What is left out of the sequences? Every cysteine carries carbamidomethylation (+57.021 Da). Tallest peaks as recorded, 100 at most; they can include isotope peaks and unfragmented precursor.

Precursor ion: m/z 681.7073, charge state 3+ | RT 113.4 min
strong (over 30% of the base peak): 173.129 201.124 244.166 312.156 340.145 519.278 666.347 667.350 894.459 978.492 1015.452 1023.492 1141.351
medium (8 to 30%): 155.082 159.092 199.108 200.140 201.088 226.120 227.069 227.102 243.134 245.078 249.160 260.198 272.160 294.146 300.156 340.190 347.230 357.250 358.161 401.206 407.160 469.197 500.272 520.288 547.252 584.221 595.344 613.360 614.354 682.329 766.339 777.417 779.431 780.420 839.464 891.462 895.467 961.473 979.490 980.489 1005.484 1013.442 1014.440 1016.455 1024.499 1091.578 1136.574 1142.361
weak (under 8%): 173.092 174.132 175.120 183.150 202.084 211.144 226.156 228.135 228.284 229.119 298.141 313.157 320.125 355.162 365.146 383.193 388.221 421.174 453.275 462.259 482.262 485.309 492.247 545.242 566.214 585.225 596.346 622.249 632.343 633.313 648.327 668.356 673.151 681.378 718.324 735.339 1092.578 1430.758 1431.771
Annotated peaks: 173.13 (a2); 174.13 (a2 iso1); 201.12 (b2); 226.16 (y2-H2O); 244.17 (y2); 272.16 (b3); 300.16 (int(VAE)); 340.19 (int(LPE)); 357.25 (y3); 365.15 (int(SNY)); 383.19 (b4-H2O); 401.21 (b4); 407.16 (int(NYE)); 421.17 (int(YEQ)); 453.28 (int(LPEL)); 482.26 (b5-H2O); 485.31 (y4); 500.27 (b5); 595.34 (b6-H2O); 596.35 (b6-H2O iso1); 613.36 (b6); 614.35 (y5); 777.42 (y6); 839.46 (b8); 891.46 (y7); 961.47 (y8-NH3); 978.49 (y8); 979.49 (y8 iso1); 980.49 (y8 iso2); 1091.58 (y9); 1092.58 (y9 iso1); 1430.76 (y12); 1431.77 (y12 iso1)
Candidate sequences:
1. TVAEVLPELISNYEQLPK [99%]
PTMs: none
Elemental formula: C93H151N21O30
Backbone bonds with an ion: 14 of 17
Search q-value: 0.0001
Species: Bombyx mori
Neutral mass: 2042.100 Da

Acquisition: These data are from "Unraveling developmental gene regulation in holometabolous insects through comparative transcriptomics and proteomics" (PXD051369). Sample: Bombyx mori. Recorded for this sample: material: whole animal; time: egg, freshly laid (white); stage: egg. The proteins were cleaved with trypsin. MS/MS on Orbitrap Exploris 480, fragmentation by HCD.